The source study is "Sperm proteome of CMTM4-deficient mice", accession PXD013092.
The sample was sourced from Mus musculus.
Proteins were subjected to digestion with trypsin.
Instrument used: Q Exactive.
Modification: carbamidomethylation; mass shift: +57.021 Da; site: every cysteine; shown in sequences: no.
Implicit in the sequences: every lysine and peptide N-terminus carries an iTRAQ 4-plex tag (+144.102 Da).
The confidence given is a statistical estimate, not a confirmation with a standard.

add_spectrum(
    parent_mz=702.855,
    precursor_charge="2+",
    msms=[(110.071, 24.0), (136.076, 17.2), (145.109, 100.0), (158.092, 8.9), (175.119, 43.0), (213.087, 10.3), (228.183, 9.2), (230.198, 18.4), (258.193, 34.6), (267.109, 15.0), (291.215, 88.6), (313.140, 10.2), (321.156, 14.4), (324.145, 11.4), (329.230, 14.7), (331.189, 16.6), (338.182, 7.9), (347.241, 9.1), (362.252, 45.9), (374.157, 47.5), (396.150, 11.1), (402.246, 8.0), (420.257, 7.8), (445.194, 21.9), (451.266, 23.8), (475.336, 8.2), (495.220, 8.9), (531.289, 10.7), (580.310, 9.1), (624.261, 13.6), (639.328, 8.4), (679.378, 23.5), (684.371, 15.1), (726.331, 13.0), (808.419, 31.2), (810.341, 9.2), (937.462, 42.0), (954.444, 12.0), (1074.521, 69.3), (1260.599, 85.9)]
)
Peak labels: {"110.07": "immonium H", "136.08": "immonium Y", "145.11": "cleaved tag", "158.09": "y1-NH3+", "175.12": "y1+", "321.16": "y2-NH3+", "331.19": "b1+", "338.18": "y2+", "396.15": "HEE internal", "451.27": "y3+", "495.22": "HEEV internal", "580.31": "y4+", "679.38": "y5+", "726.33": "b4+", "808.42": "y6+", "937.46": "y7+", "954.44": "b6+", "1074.52": "y8+"}
Candidate peptides: {"WHEEVEIYR": 0.99}
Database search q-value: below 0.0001